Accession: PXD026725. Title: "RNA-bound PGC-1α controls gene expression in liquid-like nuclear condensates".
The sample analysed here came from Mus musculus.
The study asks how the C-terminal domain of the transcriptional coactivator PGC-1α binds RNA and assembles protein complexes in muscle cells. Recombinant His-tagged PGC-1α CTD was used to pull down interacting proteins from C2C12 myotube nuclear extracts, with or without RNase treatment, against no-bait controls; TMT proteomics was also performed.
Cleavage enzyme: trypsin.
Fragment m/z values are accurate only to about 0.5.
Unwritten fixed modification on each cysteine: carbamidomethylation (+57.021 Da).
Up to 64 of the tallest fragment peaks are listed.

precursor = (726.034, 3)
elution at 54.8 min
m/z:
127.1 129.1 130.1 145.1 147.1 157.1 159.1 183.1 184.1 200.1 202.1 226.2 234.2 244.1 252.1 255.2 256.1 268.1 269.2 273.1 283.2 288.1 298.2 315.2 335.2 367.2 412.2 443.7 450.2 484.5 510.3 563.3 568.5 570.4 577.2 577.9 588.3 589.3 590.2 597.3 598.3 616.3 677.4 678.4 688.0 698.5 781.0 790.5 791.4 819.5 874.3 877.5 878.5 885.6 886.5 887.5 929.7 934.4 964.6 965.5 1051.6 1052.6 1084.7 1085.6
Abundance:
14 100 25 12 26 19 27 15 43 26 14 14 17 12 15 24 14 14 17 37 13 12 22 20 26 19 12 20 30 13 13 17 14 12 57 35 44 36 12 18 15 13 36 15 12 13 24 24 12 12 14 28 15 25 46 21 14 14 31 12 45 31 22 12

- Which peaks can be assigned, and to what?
  127.1: b2-H2O, 129.1: y1-H2O, 145.1: b2, 147.1: y1, 159.1: imm(W), 184.1: b3-H2O, 202.1: b3, 234.2: y2, 273.1: a4, 283.2: b4-H2O, 335.2: y3, 412.2: b5-H2O, 450.2: y4, 563.3: y5, 588.3: a6, 616.3: b6, 677.4: y6, 678.4: y6 isotope, 781.0: y15^2, 790.5: y7, 791.4: y7 isotope, 874.3: y16^2, 877.5: y8, 878.5: y8 isotope, 964.6: y9, 965.5: y9 isotope, 1051.6: y10, 1052.6: y10 isotope

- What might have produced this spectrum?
  GSGVEWKGPQVSSSLNLDTSK 99%

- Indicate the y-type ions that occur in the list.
  y1, y2, y3, y4, y5, y6, y7, y8, y9, y10, y15 and y16.

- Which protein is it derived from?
  AHNAK nucleoprotein (Ahnak, E9Q616), residues 5365 to 5385.

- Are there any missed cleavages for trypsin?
  After K7; 1 in total.

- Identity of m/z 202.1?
  The peak at m/z 202.1 is assigned to b3, which represents the first 3 residues (GSG), charge 1+.